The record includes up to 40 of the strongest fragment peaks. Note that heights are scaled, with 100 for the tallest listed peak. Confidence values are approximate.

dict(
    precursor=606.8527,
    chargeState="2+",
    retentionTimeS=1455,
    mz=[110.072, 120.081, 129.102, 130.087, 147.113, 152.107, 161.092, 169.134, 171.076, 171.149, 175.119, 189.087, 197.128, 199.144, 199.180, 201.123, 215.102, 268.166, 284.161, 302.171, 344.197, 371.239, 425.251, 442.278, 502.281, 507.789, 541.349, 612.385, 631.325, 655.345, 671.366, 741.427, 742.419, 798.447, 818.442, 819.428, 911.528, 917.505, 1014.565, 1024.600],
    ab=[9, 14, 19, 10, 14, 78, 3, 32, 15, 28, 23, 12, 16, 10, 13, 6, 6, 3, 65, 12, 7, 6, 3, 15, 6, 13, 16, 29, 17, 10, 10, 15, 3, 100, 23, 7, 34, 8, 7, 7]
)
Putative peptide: STLLGEAVAK[+68.0262]R - near certain, 99%
PTMs: crotonylation on K10; Protein match: Mannose-6-phosphate isomerase (manA, P00946); Taxon: Escherichia coli; Neutral mass: 1211.691 Da; Residues the ladder does not order: S1-T2
Peak assignments: a2 (161.092), b2-18 (171.076), y1 (175.119), b2 (189.087), internal AK[+68.0262] (268.166), b3-18 (284.161), b3 (302.171), y2 (371.239), y3-17 (425.251), y3 (442.278), y4 (541.349), y5 (612.385), y6 (741.427), y7 (798.447), y8 (911.528)

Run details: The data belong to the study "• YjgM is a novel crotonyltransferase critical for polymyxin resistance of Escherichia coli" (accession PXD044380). In terms of species, the sample is from Escherichia coli. Recorded for this sample: material: whole-cell protein; genotype: wild type; extract: crotonyl-lysine peptide enrichment. The digest was prepared with trypsin. These are HCD spectra acquired on Q Exactive.